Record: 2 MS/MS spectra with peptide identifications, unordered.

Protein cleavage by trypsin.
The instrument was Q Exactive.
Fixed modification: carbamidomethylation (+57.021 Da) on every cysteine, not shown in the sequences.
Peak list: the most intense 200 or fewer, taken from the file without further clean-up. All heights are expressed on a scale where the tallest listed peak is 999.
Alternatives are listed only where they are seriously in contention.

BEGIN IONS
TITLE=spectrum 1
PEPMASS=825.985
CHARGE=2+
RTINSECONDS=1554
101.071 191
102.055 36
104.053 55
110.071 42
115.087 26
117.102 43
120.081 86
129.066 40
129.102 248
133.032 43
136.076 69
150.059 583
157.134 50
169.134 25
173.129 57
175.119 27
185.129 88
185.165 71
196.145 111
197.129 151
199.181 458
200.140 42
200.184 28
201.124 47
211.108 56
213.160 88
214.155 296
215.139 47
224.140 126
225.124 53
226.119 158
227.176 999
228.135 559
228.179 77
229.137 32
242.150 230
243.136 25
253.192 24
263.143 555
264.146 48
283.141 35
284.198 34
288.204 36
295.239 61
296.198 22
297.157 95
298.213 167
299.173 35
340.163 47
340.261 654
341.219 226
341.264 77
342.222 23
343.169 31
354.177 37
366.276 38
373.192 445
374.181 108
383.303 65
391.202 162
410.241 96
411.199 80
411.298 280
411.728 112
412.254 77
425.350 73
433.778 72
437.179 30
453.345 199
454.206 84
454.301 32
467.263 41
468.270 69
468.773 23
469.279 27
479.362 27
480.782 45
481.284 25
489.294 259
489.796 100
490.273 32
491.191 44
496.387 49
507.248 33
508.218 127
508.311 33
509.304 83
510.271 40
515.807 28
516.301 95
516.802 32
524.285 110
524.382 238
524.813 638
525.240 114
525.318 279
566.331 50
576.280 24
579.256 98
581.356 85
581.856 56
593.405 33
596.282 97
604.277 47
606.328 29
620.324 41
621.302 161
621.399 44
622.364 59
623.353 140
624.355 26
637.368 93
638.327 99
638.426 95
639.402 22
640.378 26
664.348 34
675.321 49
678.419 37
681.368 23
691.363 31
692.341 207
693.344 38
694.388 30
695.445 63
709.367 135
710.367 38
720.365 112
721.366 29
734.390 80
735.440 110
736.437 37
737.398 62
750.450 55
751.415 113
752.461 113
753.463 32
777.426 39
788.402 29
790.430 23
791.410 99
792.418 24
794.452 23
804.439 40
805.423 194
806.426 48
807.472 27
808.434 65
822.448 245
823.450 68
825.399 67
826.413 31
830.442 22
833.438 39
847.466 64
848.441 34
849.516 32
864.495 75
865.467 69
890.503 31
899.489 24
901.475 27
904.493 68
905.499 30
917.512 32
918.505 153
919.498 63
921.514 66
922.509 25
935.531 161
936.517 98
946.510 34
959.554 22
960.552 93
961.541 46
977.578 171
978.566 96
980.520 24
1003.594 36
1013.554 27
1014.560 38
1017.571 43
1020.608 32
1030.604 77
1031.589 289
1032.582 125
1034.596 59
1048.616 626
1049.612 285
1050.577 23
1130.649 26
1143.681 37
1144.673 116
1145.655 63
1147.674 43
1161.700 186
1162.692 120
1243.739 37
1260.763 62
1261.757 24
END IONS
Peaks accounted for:
m/z 150.059: y1 +M
m/z 263.143: y2 +I
m/z 391.202: y3 +Q
m/z 490.273: y4 +V
m/z 1013.554: y10
m/z 227.176: b2 +LI
m/z 340.261: b3 +I
m/z 453.345: b4 +L
m/z 524.382: b5 +A
m/z 638.426: b6 +N
m/z 695.445: b7 +G
m/z 752.461: b8 +G
m/z 849.516: b9 +P
m/z 977.578: b10 +Q
m/z 1048.616: b11 +A
m/z 1161.700: b12 +L
m/z 1260.763: b13 +V
m/z 373.192: y3-H2O
m/z 621.399: b6-NH3
m/z 678.419: b7-NH3
m/z 735.440: b8-NH3
m/z 960.552: b10-NH3
m/z 1030.604: b11-H2O
m/z 1031.589: b11-NH3
m/z 1143.681: b12-H2O
m/z 1144.673: b12-NH3
m/z 1243.739: b13-NH3
m/z 199.181: a2
m/z 425.350: a4
m/z 496.387: a5
m/z 283.141: int GPQ
m/z 284.198: int ALV
m/z 297.157: int PQA
m/z 298.213: int ILA
m/z 299.173: int LAN
m/z 340.163: int GGPQ
m/z 341.219: int LVQ
m/z 354.177: int GPQA
m/z 410.241: int PQAL
m/z 411.298: int IILA
m/z 412.254: int ILAN
m/z 454.301: int LVQI
m/z 637.368: int PQALVQ
m/z 101.071: imm. Q
m/z 104.053: imm. M
m/z 200.184: a2 M+1
m/z 228.179: b2 M+1
m/z 264.146: y2 M+1
m/z 341.264: b3 M+1
m/z 342.222: int LVQ M+1
m/z 736.437: b8-NH3 M+1
m/z 753.463: b8 M+1
m/z 1049.612: b11 M+1
m/z 1261.757: b13 M+1
Matches:
- LIILANGGPQALVQIM, 0.99

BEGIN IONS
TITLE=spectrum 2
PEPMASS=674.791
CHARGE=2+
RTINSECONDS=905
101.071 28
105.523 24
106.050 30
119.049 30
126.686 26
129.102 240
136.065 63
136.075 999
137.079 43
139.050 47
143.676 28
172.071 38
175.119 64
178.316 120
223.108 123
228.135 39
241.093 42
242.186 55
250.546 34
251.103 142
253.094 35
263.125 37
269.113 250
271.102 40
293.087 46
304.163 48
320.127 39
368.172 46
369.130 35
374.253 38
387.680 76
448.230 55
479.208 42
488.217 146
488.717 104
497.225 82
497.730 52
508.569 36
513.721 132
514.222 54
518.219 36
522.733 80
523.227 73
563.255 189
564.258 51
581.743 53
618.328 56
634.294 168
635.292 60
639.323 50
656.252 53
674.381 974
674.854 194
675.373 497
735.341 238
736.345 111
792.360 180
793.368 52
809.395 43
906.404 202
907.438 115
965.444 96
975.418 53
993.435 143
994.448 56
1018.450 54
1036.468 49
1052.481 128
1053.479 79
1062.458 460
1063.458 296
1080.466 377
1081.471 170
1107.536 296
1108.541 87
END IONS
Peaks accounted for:
m/z 106.050: y1 +S
m/z 269.113: y2 +Y
m/z 448.230: b4
m/z 563.255: b5 +D
m/z 634.294: b6 +A
m/z 735.341: b7 +T
m/z 368.172: b7^2+
m/z 792.360: b8 +G
m/z 906.404: b9 +N
m/z 993.435: b10 +S
m/z 497.225: b10^2+
m/z 1080.466: b11 +S
m/z 251.103: y2-H2O
m/z 387.680: b8-H2O^2+
m/z 975.418: b10-H2O
m/z 488.217: b10-H2O^2+
m/z 1062.458: b11-H2O
m/z 965.444: a10
m/z 172.071: int GN
m/z 136.075: imm. Y
m/z 137.079: imm. Y M+1
m/z 488.717: b10-H2O^2+ M+1
m/z 497.730: b10^2+ M+1
m/z 564.258: b5 M+1
m/z 635.292: b6 M+1
m/z 736.345: b7 M+1
m/z 793.368: b8 M+1
m/z 1063.458: b11-H2O M+1
m/z 1081.471: b11 M+1
Matches:
- RGSFDATGNSSYS, 0.99